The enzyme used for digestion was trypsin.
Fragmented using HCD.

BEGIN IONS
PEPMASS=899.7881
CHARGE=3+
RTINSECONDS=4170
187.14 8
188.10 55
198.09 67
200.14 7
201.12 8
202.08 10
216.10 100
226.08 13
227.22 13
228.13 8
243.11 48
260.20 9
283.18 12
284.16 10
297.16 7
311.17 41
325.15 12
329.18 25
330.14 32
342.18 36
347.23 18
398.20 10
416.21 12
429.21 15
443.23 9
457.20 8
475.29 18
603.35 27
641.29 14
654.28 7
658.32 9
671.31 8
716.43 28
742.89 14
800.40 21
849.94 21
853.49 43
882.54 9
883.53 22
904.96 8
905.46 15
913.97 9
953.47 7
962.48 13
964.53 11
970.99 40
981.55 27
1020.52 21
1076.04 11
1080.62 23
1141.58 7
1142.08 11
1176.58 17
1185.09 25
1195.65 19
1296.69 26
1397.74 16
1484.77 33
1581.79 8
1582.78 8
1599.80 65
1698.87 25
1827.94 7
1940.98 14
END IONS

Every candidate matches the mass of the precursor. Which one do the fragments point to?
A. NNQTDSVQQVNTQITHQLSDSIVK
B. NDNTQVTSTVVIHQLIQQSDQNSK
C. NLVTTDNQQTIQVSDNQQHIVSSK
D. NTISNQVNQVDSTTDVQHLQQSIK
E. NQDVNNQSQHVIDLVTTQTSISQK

D

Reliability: confident, 99%
Matched peaks: 188.10: a2; 198.09: b2-H2O; 200.14: int(QV-CO); 201.12: int(IS); 202.08: int(SN); 216.10: b2; 228.13: int(QV); 243.11: int(NQ); 260.20: y2; 311.17: b3-H2O; 329.18: b3; 330.14: int(SNQ); 342.18: int(NQV); 347.23: y3; 398.20: b4-H2O; 416.21: b4; 429.21: int(SNQV); 443.23: int(ISNQ); 457.20: int(NQVD); 475.29: y4; 603.35: y5; 641.29: b6-NH3; 658.32: b6; 716.43: y6; 742.89: y13^2; 800.40: y14^2; 849.94: y15^2; 853.49: y7; 904.96: y16-H2O^2; 905.46: y16-NH3^2; 913.97: y16^2; 962.48: y17-NH3^2; 964.53: y8-NH3; 970.99: y17^2; 981.55: y8; 1020.52: y18^2; 1076.04: y19-NH3^2; 1080.62: y9; 1141.58: y20^2; 1142.08: y20^2 M+1; 1176.58: y21-NH3^2; 1185.09: y21^2; 1195.65: y10; 1296.69: y11; 1397.74: y12; 1484.77: y13; 1581.79: y14-H2O; 1582.78: y14-NH3; 1599.80: y14; 1698.87: y15; 1940.98: y17